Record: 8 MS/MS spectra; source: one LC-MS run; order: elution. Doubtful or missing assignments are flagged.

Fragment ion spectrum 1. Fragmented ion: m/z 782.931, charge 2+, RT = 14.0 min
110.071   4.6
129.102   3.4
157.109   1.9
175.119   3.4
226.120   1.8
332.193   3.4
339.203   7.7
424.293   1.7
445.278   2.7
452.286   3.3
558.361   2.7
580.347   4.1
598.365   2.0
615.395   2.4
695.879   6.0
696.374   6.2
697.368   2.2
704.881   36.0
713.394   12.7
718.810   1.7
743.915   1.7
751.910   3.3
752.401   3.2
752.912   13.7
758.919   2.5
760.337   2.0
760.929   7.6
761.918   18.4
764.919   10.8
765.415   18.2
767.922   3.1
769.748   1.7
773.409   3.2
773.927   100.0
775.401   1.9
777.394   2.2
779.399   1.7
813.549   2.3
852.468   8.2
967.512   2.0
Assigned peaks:
y1-H2O	157.11
y1	175.12
b6-H2O	580.35
b6	598.37
b13^2	695.88
y6	696.37
b7	713.39
precursor-H2O^2	773.93
y7	852.47
y8	967.51
Interpretation: ISAAVRDRGLTYSR
Confidence in the match: high, 90%

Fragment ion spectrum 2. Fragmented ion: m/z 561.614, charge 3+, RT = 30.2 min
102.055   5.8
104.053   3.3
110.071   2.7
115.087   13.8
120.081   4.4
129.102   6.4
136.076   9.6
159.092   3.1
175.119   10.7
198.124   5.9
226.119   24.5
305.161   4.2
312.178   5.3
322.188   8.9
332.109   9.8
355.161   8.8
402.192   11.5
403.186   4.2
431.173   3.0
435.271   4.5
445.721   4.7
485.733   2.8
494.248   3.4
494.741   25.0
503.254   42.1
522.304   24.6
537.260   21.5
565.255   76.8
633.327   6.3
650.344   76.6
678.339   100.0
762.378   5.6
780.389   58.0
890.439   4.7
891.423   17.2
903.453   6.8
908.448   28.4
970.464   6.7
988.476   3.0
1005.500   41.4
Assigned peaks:
Imm-E	102.06
Imm-M	104.05
Imm-F	120.08
Imm-Y	136.08
y1	175.12
PQ-CO internal	198.12
PQ internal	226.12
y2-NH3	305.16
y2	322.19
PQE internal	355.16
b4	402.19
y3	435.27
y7-H2O^2	445.72
y8-H2O^2	494.25
y8-NH3^2	494.74
y8^2	503.25
y4	522.30
a5	537.26
b5	565.26
a6	650.34
b6	678.34
y6-H2O	762.38
y6	780.39
y7-H2O	890.44
y7-NH3	891.42
b8	903.45
y7	908.45
y8-NH3	988.48
y8	1005.50
Interpretation: RGMGYLPQEESIFR
Confidence in the match: very high, 99%

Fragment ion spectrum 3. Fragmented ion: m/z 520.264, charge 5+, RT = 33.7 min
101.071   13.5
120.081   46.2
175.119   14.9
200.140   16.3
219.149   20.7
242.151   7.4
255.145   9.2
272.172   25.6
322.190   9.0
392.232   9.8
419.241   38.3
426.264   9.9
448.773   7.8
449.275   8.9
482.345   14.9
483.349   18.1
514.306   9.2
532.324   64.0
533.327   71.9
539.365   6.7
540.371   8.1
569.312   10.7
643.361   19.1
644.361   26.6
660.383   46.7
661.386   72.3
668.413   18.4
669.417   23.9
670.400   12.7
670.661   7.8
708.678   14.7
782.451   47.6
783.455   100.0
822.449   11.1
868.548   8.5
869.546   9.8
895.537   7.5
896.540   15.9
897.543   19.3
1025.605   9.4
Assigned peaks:
Imm-F	120.08
y1	175.12
a2	219.15
y17^3	708.68
y7	822.45
Interpretation: FVNLDMEEYRDLHLTAEAFKR
Confidence in the match: low, 60%
Alternative assignments: anything else [low, 40%]
Another precursor seems to contribute: LRVIGENIQLFPR, 3+, precursor 518.98. Ions: y2 272.17, y3 419.24, b4 482.35, y4 532.32, b5 539.37, y5 660.38, b6 668.41, b7 782.45, b8 895.54

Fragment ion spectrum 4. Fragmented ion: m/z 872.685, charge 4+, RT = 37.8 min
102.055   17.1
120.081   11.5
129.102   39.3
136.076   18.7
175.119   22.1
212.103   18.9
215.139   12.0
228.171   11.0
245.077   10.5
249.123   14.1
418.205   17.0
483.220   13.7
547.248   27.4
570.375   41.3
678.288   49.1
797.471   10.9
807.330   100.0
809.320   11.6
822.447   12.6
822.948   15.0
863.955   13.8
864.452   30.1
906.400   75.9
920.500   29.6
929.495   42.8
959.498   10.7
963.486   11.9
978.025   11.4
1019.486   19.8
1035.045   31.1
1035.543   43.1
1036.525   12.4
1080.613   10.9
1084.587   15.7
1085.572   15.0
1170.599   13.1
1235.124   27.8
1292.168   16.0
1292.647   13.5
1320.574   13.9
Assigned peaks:
Imm-E	102.06
Imm-F	120.08
y1	175.12
PN internal	212.10
IT internal	215.14
b2	228.17
DE internal	245.08
y3	418.21
PNVGD internal	483.22
y4	547.25
y5	678.29
b8	797.47
y6	807.33
y7	906.40
b18^2	929.50
b19^2	978.03
y8	1019.49
b20^2	1035.05
b20^2 13C	1035.54
b23^2	1170.60
b24^2	1235.12
y11	1320.57
Interpretation: VKKVGPGMPVEITGFSETPNVGDELVEMENER
Confidence in the match: high, 90%

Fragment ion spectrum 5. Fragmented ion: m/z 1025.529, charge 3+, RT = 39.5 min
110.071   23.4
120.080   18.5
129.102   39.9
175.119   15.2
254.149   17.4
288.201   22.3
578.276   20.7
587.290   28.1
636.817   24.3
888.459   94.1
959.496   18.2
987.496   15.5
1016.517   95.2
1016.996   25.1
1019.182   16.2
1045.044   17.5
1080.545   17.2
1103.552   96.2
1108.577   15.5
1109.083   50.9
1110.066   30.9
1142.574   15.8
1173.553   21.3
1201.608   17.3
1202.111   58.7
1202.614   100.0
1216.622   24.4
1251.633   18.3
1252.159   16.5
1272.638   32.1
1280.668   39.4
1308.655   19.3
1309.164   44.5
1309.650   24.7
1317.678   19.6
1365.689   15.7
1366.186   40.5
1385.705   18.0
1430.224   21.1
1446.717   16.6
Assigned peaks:
y1	175.12
y2	288.20
b12-H2O^2	578.28
b13^2	636.82
y8	888.46
y9	959.50
y10	1016.52
y11	1103.55
b24^2	1142.57
b12	1173.55
y12	1216.62
y13	1317.68
b14	1385.71
y14	1446.72
Interpretation: MGADIKVDNGTAVISGVETLSGAPVMASDLR
Confidence in the match: high, 90%

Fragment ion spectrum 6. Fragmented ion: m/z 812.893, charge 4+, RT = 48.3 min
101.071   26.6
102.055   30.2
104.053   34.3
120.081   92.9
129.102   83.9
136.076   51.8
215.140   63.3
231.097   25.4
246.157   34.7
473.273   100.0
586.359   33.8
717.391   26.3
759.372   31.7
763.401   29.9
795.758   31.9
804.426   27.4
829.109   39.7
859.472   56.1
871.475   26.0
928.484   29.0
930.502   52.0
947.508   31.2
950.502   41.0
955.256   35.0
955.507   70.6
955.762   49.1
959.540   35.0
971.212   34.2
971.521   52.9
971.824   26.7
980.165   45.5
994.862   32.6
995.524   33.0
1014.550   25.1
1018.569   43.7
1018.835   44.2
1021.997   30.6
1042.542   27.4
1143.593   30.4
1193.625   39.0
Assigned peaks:
Imm-Q	101.07
Imm-E	102.06
Imm-M	104.05
Imm-F	120.08
y1-H2O	129.10
Imm-Y	136.08
y5	473.27
y6	586.36
b8	759.37
y9	859.47
y10	930.50
y20^2	1022.00
Interpretation: ATGEVMGIADNFGMAYYKAQEAAGCILPTAGK
Confidence in the match: low, 60%
Alternative assignments: anything else [low, 40%]

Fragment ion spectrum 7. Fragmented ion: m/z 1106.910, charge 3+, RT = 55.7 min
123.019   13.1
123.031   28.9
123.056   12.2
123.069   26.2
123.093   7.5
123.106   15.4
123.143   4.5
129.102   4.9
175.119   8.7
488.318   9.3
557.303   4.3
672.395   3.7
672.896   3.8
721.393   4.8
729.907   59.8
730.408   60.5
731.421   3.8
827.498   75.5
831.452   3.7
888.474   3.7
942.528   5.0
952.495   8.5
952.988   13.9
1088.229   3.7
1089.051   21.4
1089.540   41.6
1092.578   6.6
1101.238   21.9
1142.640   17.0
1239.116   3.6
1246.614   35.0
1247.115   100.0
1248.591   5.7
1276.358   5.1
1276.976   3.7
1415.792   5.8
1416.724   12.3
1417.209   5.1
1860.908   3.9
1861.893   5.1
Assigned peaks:
y1	175.12
y4	488.32
b5	557.30
b12^2	672.40
b12^2 13C	672.90
b13-NH3^2	721.39
b13^2	729.91
b13^2 13C	730.41
y7	827.50
y8	942.53
b17^2	952.50
b17^2 13C	952.99
b20^2	1089.05
precursor-NH3^3	1101.24
y10	1142.64
b23^2	1246.61
y23^2	1247.12
y17	1860.91
Interpretation: RSLAERIVYAAIDMANEGTDSIDPLEVITR
Confidence in the match: high, 90%

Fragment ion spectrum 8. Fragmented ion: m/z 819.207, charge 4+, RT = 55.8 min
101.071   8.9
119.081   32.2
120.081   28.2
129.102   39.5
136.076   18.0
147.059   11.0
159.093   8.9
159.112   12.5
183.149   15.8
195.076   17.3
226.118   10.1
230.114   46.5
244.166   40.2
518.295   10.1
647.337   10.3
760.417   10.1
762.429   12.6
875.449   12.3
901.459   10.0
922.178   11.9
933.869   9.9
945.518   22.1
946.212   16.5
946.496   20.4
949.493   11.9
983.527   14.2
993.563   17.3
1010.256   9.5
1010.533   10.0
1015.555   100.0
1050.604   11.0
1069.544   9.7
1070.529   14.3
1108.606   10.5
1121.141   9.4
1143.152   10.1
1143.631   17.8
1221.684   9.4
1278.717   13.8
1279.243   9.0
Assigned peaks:
Imm-Q	101.07
y1-H2O	129.10
b2	230.11
y5	518.30
y6	647.34
y7	760.42
y8	875.45
y27^3	945.52
y9	946.50
b10	949.49
y29^3	1015.56
Interpretation: TQPLAAAQPADLRRLAAVLEEIADLEAQTAK
Confidence in the match: high, 90%

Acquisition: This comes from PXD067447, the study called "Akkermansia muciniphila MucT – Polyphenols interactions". Biological source: Akkermansia muciniphila ATCC BAA-835. Conditions of this sample: strain: MucT (ATCC BAA-835); material: cells; medium: basal medium; treatment: vehicle control; time: 12 h. The protein sample was treated with trypsin for digestion. For these measurements the instrument was Orbitrap Exploris 480 and fragmentation was done by HCD.